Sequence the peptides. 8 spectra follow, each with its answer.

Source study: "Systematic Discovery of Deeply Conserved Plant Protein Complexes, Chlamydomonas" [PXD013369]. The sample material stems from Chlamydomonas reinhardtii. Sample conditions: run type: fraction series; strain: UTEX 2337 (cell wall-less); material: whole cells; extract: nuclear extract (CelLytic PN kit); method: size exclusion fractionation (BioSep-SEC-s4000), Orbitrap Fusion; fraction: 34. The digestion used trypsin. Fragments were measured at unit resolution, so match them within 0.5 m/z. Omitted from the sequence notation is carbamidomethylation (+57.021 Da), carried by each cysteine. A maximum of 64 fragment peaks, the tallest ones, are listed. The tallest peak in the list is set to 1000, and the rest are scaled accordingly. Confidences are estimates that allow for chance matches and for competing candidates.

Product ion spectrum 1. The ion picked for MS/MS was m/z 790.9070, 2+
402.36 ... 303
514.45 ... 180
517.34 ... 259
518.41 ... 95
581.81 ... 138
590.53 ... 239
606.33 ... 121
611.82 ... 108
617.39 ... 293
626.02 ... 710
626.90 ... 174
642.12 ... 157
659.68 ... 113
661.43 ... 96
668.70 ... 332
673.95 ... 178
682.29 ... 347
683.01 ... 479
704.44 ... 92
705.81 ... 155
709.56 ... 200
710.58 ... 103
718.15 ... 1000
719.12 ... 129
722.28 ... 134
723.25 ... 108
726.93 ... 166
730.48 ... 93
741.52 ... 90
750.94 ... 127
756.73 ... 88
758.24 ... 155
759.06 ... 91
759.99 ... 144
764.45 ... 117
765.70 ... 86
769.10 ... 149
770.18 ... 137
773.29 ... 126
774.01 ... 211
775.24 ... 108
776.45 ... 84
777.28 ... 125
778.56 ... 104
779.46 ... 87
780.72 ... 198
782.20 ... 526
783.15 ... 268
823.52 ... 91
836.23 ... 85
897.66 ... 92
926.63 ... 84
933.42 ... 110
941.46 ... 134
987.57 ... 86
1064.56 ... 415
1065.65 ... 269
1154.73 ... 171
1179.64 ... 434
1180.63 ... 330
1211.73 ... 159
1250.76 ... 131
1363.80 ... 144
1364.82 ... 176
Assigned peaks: y(4) at 402.36, y(5) at 517.34, y(9) at 987.57, b(6) at 722.28, b(9) at 1064.56, b(10) at 1179.64, b(11) at 1250.76, b(11)(2+) at 626.02, b(12) at 1363.80, b(12)(2+) at 682.29, b(13)(2+) at 718.15, b(6)-H2O at 704.44, precursor-H2O(2+) at 782.20, y(5) isotope at 518.41, b(9) isotope at 1065.65, b(10) isotope at 1180.63
Best match: HRTQAQNLDDALAK (near certain)
Elemental formula: C65H109N23O23; Intensity explained: 42%; Neutral mass: 1579.799 Da

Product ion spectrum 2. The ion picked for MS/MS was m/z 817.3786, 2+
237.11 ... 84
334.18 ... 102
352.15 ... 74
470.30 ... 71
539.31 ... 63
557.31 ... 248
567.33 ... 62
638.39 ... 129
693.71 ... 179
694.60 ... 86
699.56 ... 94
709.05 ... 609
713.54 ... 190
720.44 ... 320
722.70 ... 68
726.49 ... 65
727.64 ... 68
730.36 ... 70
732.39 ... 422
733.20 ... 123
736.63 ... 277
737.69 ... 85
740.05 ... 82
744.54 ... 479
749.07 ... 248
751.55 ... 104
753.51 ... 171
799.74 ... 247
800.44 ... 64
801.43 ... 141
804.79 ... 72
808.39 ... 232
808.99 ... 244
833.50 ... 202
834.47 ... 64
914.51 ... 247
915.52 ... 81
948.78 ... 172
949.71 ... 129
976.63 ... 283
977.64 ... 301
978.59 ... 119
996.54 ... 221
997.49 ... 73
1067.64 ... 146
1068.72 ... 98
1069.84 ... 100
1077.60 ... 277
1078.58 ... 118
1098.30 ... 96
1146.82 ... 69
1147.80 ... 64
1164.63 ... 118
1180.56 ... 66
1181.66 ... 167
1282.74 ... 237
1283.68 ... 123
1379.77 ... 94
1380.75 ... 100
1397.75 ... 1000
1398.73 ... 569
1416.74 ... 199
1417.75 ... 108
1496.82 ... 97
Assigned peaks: y(4) at 470.30, y(5) at 557.31, y(6) at 720.44, y(7) at 833.50, y(8) at 996.54, y(9) at 1067.64, y(10) at 1181.66, y(11) at 1282.74, y(12) at 1397.75, y(12)(2+) at 699.56, y(13) at 1496.82, y(13)(2+) at 749.07, b(2) at 237.11, b(3) at 352.15, b(5) at 567.33, b(6) at 638.39, b(7) at 801.43, b(8) at 914.51, b(9) at 1077.60, b(10) at 1164.63, b(12) at 1416.74, b(12)(2+) at 709.05, b(13)(2+) at 744.54, y(12)-H2O at 1379.77, y(12)-NH3 at 1380.75, y(13)-H2O(2+) at 740.05, b(3)-H2O at 334.18, precursor-H2O(2+) at 808.39, y(7) isotope at 834.47, b(8) isotope at 915.52, y(8) isotope at 997.49, y(9) isotope at 1068.72, b(9) isotope at 1078.58, y(12) isotope at 1398.73, b(12) isotope at 1417.75
Best match: HVDTNAYLYSHDAK (near certain)
Elemental formula: C72H104N20O24; Intensity explained: 64%; Neutral mass: 1632.743 Da

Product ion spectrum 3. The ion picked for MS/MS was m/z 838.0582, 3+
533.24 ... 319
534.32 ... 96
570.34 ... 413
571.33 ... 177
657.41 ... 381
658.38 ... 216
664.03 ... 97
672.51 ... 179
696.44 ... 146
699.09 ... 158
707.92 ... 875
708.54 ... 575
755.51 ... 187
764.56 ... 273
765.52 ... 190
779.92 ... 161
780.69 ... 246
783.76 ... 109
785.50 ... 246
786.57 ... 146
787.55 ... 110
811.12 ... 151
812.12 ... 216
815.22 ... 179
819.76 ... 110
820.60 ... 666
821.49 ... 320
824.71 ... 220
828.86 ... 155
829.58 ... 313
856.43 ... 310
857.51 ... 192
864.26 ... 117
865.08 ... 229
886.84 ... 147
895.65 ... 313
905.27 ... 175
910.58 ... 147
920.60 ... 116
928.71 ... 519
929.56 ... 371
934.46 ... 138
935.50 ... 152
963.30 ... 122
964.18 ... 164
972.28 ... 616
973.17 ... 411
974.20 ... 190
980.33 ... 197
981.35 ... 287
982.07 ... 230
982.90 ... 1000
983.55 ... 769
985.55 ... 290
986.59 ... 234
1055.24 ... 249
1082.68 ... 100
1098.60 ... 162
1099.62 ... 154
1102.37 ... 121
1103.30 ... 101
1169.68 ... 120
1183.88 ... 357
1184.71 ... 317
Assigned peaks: y(4) at 570.34, y(5) at 657.41, y(6) at 785.50, y(7) at 856.43, y(8) at 985.55, y(9) at 1098.60, y(10) at 1169.68, y(16)(2+) at 895.65, b(13)(2+) at 672.51, b(14)(2+) at 707.92, b(15)(2+) at 764.56, b(16)(2+) at 828.86, b(18)(2+) at 928.71, b(19)(2+) at 972.28, b(21)(2+) at 1102.37, b(22)(2+) at 1183.88, y(4) isotope at 571.33, y(5) isotope at 658.38, y(6) isotope at 786.57, y(7) isotope at 857.51
Best match: SWGAHLAGFGCQAALEAQSPYYK (near certain)
Elemental formula: C114H162N30O33S; Intensity explained: 36%; Neutral mass: 2511.153 Da

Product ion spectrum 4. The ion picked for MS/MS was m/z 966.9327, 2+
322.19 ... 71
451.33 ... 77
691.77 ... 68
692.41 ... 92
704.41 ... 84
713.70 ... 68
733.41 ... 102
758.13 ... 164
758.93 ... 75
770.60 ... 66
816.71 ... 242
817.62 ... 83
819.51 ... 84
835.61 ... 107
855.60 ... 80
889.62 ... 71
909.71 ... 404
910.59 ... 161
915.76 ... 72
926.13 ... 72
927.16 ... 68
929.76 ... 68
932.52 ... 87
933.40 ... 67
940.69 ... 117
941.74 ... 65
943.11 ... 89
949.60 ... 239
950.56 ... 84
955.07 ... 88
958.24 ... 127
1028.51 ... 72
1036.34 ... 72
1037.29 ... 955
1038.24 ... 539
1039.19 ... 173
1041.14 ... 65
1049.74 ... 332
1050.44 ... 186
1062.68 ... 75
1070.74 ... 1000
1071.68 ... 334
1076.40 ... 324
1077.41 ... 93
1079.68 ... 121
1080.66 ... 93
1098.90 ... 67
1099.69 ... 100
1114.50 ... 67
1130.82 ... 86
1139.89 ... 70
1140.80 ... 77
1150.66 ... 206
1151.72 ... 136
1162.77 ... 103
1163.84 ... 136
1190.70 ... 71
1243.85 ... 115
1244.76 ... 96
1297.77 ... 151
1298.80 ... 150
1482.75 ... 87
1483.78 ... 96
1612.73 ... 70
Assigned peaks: y(2) at 322.19, y(3) at 451.33, y(8) at 1076.40, y(13)(2+) at 816.71, y(15)(2+) at 909.71, b(13) at 1482.75, b(10)-H2O at 1099.69, precursor-H2O(2+) at 958.24, y(8) isotope at 1077.41, b(13) isotope at 1483.78
Best match: DADRDLNGFLSYDEFR (very likely)
Elemental formula: C84H121N23O30; Intensity explained: 17%; Neutral mass: 1931.851 Da

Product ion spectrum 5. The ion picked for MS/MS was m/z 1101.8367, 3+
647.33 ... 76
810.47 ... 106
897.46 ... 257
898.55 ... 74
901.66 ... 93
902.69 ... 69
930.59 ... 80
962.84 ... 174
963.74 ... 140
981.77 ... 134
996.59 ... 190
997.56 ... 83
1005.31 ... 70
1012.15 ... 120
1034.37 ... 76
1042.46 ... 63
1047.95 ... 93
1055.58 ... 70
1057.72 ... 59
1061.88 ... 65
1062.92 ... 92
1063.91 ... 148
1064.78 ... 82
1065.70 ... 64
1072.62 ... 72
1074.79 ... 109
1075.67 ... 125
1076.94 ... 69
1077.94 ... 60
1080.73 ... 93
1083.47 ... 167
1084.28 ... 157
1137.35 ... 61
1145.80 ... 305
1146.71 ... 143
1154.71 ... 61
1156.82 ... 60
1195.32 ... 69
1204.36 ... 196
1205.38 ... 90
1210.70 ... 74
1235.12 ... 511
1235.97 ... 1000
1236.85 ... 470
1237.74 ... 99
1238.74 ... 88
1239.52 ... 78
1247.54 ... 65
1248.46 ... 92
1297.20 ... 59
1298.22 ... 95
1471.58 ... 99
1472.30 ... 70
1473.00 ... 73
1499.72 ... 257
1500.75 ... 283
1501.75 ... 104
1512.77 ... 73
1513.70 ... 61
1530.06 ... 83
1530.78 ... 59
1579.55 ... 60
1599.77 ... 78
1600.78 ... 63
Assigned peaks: y(6) at 647.33, y(7) at 810.47, y(8) at 897.46, y(9) at 996.59, y(11) at 1210.70, y(18)(2+) at 1034.37, b(12) at 1512.77, b(13) at 1599.77, b(15)(2+) at 930.59, b(16)(2+) at 1012.15, b(17)(2+) at 1047.95, b(19)(2+) at 1154.71, b(20)(2+) at 1204.36, b(21)(2+) at 1247.54, y(19)-H2O(2+) at 1075.67, b(19)-H2O(2+) at 1145.80, b(20)-H2O(2+) at 1195.32, b(26)(2+) or y(26)(2+) at 1530.06, y(8) isotope at 898.55, y(9) isotope at 997.56, b(12) isotope at 1513.70, b(13) isotope at 1600.78
Best match: FPFENCVQNTQFSPYYATLVSYSENAVK (very likely)
Elemental formula: C151H215N35O47S; Intensity explained: 29%; Neutral mass: 3302.488 Da

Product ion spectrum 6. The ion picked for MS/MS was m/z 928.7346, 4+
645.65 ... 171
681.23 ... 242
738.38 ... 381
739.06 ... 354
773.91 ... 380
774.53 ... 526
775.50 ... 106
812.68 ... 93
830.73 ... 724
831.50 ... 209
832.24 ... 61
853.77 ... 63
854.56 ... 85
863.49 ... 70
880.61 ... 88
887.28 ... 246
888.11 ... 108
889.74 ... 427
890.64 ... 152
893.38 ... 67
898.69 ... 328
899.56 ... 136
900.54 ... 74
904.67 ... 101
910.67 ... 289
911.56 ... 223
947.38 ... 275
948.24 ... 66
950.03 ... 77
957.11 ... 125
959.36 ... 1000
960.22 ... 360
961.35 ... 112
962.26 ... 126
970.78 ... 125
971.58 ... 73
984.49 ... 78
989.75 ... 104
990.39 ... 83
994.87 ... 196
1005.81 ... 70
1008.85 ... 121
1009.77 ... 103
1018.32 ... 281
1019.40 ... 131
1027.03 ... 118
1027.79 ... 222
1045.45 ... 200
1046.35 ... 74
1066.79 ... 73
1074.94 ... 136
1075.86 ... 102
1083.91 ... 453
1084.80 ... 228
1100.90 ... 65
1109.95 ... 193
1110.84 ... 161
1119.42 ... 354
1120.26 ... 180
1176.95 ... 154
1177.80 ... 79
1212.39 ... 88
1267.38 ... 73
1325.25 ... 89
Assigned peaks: y(14)(2+) at 645.65, y(16)(2+) at 738.38, y(17)(2+) at 773.91, y(18)(2+) at 830.73, y(19)(2+) at 887.28, y(21)(2+) at 959.36, y(22)(2+) at 994.87, y(23)(2+) at 1045.45, y(27)(2+) at 1267.38, b(16)(2+) at 812.68, b(18)(2+) at 898.69, b(20)(2+) at 970.78, b(21)(2+) at 1027.03, b(22)(2+) at 1083.91, b(23)(2+) at 1119.42, b(24)(2+) at 1176.95, b(25)(2+) at 1212.39, y(21)-H2O(2+) at 950.03, y(24)(2+) or b(23)-H2O(2+) at 1109.95
Best match: RGPTGIIGTNLVDAEETAGSLLADAPALLQAHGAAAGGR (very likely)
Elemental formula: C158H263N49O54; Intensity explained: 44%; Neutral mass: 3710.909 Da

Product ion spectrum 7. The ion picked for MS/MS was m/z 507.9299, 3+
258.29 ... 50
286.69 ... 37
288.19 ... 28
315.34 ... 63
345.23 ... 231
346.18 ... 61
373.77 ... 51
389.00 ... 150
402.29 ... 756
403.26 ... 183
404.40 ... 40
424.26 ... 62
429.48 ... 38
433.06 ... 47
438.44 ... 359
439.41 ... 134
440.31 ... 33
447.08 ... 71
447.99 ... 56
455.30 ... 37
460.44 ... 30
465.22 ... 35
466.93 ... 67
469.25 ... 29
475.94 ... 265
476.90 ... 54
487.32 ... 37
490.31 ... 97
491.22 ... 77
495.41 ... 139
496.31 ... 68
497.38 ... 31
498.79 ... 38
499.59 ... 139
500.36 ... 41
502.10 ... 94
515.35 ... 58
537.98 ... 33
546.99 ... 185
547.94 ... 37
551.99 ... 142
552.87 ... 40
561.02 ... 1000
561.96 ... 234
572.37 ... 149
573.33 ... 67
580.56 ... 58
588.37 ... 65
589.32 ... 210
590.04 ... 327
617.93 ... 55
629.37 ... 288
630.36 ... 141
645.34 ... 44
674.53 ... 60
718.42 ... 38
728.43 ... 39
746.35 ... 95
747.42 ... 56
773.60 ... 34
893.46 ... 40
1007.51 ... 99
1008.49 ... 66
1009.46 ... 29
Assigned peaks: y(2) at 288.19, y(3) at 345.23, y(4) at 402.29, y(5) at 515.35, y(6) at 572.37, y(6)(2+) at 286.69, y(7) at 629.37, y(7)(2+) at 315.34, y(8)(2+) at 389.00, b(5) at 645.34, b(6) at 746.35, b(7) at 893.46, b(8)(2+) at 475.94, b(9) at 1007.51, b(10)(2+) at 561.02, b(11)(2+) at 589.32, b(6)-H2O at 728.43, b(7)-H2O(2+) at 438.44, b(10)-H2O(2+) at 551.99, b(9)-H2O(2+) or y(10)-NH3(2+) at 495.41, precursor-H2O(3+) at 502.10, y(4) isotope at 403.26, y(6) isotope at 573.33, y(7) isotope at 630.36, b(6) isotope at 747.42, b(9) isotope at 1008.49
Best match: RLDMETFGGLGGLR (near certain)
Elemental formula: C65H108N20O20S; Intensity explained: 65%; Neutral mass: 1520.768 Da

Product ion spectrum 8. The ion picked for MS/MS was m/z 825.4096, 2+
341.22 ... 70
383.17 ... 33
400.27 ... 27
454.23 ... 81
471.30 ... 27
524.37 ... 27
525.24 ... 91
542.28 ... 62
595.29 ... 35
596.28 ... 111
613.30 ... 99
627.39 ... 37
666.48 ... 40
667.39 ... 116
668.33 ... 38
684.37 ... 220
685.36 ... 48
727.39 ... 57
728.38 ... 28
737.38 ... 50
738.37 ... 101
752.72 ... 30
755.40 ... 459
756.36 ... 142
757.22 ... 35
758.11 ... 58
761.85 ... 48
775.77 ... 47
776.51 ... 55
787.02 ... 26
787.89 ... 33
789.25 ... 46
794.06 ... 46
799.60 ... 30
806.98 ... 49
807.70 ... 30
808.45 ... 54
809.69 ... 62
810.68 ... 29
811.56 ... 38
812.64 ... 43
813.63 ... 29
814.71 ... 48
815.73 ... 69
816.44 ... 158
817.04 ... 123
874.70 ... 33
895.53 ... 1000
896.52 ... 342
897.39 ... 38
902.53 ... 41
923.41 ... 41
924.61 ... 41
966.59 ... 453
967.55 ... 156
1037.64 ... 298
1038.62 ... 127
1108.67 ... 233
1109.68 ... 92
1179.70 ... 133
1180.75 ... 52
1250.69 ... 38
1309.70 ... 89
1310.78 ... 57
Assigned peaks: y(3) at 341.22, y(7) at 727.39, y(9) at 895.53, y(10) at 966.59, y(11) at 1037.64, y(12) at 1108.67, y(13) at 1179.70, y(14) at 1250.69, b(4) at 400.27, b(5) at 471.30, b(6) at 542.28, b(7) at 613.30, b(8) at 684.37, b(9) at 755.40, b(11) at 923.41, b(15) at 1309.70, b(4)-NH3 at 383.17, b(5)-NH3 at 454.23, b(6)-H2O at 524.37, b(6)-NH3 at 525.24, b(7)-H2O at 595.29, b(7)-NH3 at 596.28, b(8)-H2O at 666.48, b(8)-NH3 at 667.39, b(9)-H2O at 737.38, b(9)-NH3 at 738.37, precursor-H2O(2+) at 816.44, b(8)-NH3 isotope at 668.33, b(8) isotope at 685.36, y(7) isotope at 728.38, b(9) isotope at 756.36, y(9) isotope at 896.52, y(10) isotope at 967.55, y(11) isotope at 1038.62, y(12) isotope at 1109.68, y(13) isotope at 1180.75, b(15) isotope at 1310.78
Best match: QEAAAAAAAPAGSNQPPK (near certain)
Elemental formula: C69H112N22O25; Intensity explained: 81%; Neutral mass: 1648.805 Da